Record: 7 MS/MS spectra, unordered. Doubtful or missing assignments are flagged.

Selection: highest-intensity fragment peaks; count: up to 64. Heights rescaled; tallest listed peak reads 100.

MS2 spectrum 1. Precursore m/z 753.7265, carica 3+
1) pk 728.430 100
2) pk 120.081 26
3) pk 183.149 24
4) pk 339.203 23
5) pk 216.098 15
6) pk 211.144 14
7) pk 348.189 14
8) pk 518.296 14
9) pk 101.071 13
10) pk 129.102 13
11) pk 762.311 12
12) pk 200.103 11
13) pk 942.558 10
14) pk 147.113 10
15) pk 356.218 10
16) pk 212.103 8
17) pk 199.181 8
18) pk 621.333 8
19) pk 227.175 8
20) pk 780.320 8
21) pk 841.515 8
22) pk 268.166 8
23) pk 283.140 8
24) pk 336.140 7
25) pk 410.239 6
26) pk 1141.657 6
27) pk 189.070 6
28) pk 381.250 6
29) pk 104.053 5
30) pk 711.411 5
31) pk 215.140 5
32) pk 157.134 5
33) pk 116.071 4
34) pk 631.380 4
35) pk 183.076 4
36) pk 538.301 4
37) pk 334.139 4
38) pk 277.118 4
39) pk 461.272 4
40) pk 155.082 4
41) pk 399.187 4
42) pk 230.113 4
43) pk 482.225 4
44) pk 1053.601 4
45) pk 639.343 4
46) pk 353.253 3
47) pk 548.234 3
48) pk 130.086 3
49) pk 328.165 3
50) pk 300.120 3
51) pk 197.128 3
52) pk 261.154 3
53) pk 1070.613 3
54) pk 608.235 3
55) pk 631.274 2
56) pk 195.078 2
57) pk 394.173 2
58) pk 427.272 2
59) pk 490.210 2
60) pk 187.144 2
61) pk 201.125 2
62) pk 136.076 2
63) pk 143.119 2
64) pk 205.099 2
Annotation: 147.11 y1 +K; 261.15 y2 +N; 348.19 y3 +S; 461.27 y4 +L; 518.30 y5 +G; 631.38 y6 +L; 728.43 y7 +P; 841.52 y8 +I; 942.56 y9 +T; 1070.61 y10 +Q; 1141.66 y11 +A; 189.07 b2 +MG; 336.14 b3 +F; 608.24 b5 +E[Methyl]E; 780.32 b7 +AT; 129.10 y1-H2O; 130.09 y1-NH3; 711.41 y7-NH3; 1053.60 y10-NH3; 762.31 b7-H2O; 183.15 internal-PI-CO; 187.14 internal-TI-CO; 197.13 internal-TI-H2O; 200.10 internal-QA; 201.13 internal-LS; 205.10 internal-GF; 211.14 internal-PI; 212.10 internal-QT-H2O; 215.14 internal-TI; 230.11 internal-QT; 268.17 internal-PLG; 328.17 internal-QAQ; 339.20 internal-PIQ; 381.25 internal-IPLG; 399.19 internal-EATP; 410.24 internal-PIQA; 538.30 internal-PIQAQ; 639.34 internal-PIQAQT; 101.07 immonium Q; 104.05 immonium M; 120.08 immonium F
Rank 1: MGFE[Methyl]EATPIQAQTIPLGLSNK, probability 45%; else MGFEE[Methyl]ATPIQAQTIPLGLSNK, probability 45%

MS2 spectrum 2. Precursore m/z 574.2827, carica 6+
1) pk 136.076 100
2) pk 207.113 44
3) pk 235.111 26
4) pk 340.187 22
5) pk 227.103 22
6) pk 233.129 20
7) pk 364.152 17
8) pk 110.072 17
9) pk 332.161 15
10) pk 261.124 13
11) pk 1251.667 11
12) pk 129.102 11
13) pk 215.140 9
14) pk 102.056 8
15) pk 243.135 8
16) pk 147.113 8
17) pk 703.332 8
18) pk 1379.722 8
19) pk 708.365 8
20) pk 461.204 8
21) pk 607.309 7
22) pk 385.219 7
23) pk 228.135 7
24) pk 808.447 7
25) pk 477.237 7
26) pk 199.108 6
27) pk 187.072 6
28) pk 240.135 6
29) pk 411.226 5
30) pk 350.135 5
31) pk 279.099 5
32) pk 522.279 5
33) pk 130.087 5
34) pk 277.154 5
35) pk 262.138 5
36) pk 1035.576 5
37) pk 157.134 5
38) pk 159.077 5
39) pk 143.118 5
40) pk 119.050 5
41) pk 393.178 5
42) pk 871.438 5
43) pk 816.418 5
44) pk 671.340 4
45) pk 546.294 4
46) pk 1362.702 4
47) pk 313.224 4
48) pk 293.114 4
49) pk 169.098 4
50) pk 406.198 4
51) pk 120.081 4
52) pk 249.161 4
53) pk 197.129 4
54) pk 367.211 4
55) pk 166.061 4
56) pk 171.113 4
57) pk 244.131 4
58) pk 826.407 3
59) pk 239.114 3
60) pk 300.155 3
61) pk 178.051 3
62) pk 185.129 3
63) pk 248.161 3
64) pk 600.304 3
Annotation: 147.11 y1 +K; 248.16 y2 +T; 385.22 y3 +H; 522.28 y4 +H; 235.11 b2 +AY; 364.15 b3 +E; 477.24 b4 +L; 703.33 b6 +PE; 816.42 b7 +L; 129.10 y1-H2O; 130.09 y1-NH3; 367.21 y3-H2O; 207.11 a2; 157.13 internal-AL-CO; 159.08 internal-DA-CO; 185.13 internal-AL; 187.07 internal-DA; 199.11 internal-PE-CO; 215.14 internal-EL-CO; 227.10 internal-PE; 228.14 internal-NI; 233.13 internal-PY-CO; 239.11 internal-HT; 243.14 internal-EL; 244.13 internal-DK; 261.12 internal-PY; 279.10 internal-YD; 293.11 internal-YE; 300.16 internal-DAL; 332.16 internal-PYA; 340.19 internal-ELP; 350.14 internal-AYD; 406.20 internal-YEL; 411.23 internal-ALEP; 600.30 internal-PELPY; 671.34 internal-PELPYA; 102.06 immonium E; 110.07 immonium H; 136.08 immonium Y
Rank 1: AYELPELPYAYDALEPHIDKETMNIHHTK at M+2, probability 55%; else AYELPELPYAYDALEPHIDKETMN[Deamidated]IHHTK at M+1, probability 35%

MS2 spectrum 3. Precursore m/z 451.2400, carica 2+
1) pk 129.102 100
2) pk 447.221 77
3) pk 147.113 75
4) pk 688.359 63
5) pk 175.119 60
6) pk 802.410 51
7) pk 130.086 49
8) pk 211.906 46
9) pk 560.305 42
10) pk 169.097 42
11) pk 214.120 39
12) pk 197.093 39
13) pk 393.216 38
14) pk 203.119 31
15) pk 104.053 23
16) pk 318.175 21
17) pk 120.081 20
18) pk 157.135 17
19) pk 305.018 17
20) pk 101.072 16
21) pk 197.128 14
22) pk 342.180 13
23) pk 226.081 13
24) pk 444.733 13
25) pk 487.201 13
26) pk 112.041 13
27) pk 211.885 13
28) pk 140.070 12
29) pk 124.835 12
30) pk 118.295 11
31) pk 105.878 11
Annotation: 175.12 y1 +R; 318.18 y2 +E[Methyl]; 447.22 y3 +E; 560.31 y4 +I; 688.36 y5 +Q; 802.41 y6 +N; 214.12 b2 +VN; 342.18 b3 +Q; 197.09 b2-NH3; 101.07 immonium Q
Rank 1: VNQIEE[Methyl]R, probability 80%; else VNQIE[Methyl]ER, probability 10%

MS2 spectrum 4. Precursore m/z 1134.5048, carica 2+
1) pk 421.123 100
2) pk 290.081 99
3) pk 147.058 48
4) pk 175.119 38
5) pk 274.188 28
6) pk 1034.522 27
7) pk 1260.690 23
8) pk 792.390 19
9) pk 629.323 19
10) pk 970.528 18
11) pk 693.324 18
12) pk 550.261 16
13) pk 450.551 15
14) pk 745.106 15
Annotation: 175.12 y1 +R; 274.19 y2 +V; 550.26 y4 +M[+15.9949]E; 693.32 y5 +E[+14.0157]; 792.39 y6 +V; 1034.52 y8 +EL; 1260.69 y10 +LL; 290.08 b2 +C[+71.0371]D; 421.12 b3 +M; 629.32 y5-CH4SO; 970.53 y8-CH4SO; 147.06 a1
Rank 1: C[+71.0371]DMVDDEELLELVE[+14.0157]M[+15.9949]EVR, probability 30%; else C[+71.0371]DMVDDEELLELVEM[+15.9949]E[+14.0157]VR, probability 5%

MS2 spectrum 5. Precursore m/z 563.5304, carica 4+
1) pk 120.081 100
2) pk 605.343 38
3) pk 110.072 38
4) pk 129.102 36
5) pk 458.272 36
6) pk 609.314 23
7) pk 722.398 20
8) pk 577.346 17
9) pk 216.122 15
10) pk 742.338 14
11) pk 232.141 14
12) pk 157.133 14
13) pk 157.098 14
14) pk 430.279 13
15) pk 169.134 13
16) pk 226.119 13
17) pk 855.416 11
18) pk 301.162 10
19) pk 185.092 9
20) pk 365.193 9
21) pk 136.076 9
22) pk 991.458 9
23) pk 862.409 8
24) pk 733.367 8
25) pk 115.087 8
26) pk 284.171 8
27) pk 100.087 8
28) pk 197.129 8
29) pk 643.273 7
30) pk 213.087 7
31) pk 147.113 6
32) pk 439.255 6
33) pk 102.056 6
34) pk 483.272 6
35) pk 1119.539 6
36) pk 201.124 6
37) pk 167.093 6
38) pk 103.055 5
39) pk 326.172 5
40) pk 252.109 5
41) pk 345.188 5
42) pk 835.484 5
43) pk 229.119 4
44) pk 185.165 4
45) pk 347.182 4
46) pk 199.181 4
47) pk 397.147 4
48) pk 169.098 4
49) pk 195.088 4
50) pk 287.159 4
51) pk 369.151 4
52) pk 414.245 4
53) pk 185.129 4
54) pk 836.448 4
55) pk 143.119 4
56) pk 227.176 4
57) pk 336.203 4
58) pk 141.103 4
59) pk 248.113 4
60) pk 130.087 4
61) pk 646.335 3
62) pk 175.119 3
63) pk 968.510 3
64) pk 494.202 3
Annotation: 336.20 y2 +FR[Methyl]; 483.27 y3 +F; 646.34 y4 +Y; 733.37 y5 +S; 862.41 y6 +E; 991.46 y7 +E; 1119.54 y8 +K; 185.09 b2 +SP; 157.10 a2; 326.17 internal-PVE; 397.15 internal-DSGH; 439.26 internal-PVEL; 494.20 internal-PDSGH; 102.06 immonium E; 110.07 immonium H; 120.08 immonium F; 136.08 immonium Y
Rank 1: SPDSGHPVELIKEESYFFR[Methyl], probability 30%

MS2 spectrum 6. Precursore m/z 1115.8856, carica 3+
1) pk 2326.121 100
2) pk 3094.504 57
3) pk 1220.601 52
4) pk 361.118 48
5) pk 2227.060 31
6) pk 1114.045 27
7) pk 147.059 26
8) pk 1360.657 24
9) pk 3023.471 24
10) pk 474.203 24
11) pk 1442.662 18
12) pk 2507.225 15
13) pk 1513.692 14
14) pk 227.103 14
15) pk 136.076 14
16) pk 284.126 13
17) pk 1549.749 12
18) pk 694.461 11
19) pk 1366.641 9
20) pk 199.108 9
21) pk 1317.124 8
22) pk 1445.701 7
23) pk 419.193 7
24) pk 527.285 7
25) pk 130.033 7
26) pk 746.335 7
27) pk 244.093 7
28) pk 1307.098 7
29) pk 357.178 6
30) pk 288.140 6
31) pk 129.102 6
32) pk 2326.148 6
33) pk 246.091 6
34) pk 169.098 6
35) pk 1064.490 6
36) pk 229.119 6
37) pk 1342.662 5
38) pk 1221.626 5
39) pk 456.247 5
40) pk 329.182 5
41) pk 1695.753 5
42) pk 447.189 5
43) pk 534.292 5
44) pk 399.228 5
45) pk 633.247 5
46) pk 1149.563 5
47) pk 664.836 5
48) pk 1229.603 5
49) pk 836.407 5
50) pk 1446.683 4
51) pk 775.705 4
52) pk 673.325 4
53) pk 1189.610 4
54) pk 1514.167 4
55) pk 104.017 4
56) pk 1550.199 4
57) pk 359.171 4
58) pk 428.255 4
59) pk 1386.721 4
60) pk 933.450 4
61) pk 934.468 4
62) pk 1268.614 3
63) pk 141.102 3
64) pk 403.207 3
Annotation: 694.46 y6; 1317.12 y24(2+); 1360.66 y25(2+) +S; 1445.70 y27(2+) +AV; 244.09 b3 +AGD; 357.18 b4 +L; 456.25 b5 +V; 527.29 b6 +A; 1149.56 y21-H2O(2+); 329.18 a4
Rank 1: AGDLVAVSGMEDINVGETVCPVDHQDPLPVLR, probability 90%

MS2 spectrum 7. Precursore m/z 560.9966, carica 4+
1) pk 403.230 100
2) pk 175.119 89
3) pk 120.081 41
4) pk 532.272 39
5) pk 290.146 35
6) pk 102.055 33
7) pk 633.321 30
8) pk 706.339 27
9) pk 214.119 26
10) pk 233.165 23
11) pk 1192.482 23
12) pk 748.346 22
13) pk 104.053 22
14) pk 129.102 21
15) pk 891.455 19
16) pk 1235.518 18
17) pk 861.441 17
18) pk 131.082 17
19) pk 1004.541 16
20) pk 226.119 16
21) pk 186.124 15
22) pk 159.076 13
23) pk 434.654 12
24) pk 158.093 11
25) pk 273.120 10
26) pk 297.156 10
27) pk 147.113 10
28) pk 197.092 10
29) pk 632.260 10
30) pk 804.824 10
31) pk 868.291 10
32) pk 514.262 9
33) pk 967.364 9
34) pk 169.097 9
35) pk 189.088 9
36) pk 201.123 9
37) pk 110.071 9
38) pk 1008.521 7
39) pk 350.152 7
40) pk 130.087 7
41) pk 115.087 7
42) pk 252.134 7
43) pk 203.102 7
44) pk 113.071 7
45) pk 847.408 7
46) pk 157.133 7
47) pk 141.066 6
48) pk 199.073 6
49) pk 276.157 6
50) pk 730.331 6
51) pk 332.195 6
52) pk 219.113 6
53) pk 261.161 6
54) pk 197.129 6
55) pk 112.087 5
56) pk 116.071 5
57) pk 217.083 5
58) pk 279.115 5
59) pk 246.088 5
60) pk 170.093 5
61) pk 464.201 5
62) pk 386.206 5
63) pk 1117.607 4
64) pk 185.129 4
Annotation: 175.12 y1 +R; 290.15 y2 +D; 403.23 y3 +L; 532.27 y4 +E; 633.32 y5 +T; 748.35 y6 +D; 847.41 y7 +V; 159.08 b2 +AS; 868.29 b8; 967.36 b9 +V; 1192.48 b11 +PQ; 158.09 y1-NH3; 273.12 y2-NH3; 386.21 y3-NH3; 514.26 y4-H2O; 730.33 y6-H2O; 141.07 b2-H2O; 131.08 a2; 189.09 internal-SE-CO; 197.13 internal-VP; 199.07 internal-SE-H2O; 217.08 internal-SE; 226.12 internal-PQ; 297.16 internal-PQA; 102.06 immonium E; 104.05 immonium M; 112.09 immonium R-NH3
Rank 1: ASENAEIDVPQAMVDTELDR with a calcium ion in place of two protons (+37.947 Da) (unlocalised), probability 90%

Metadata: The biological material was derived from Bacillus subtilis subsp. subtilis str. 168. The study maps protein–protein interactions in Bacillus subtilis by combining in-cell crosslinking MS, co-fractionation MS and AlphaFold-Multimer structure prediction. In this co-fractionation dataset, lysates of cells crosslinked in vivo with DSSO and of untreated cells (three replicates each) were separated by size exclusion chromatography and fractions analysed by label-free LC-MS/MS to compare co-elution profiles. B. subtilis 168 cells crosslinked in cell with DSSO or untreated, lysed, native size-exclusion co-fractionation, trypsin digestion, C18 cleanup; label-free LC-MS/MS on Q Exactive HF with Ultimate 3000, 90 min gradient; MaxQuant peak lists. The sample was digested using trypsin.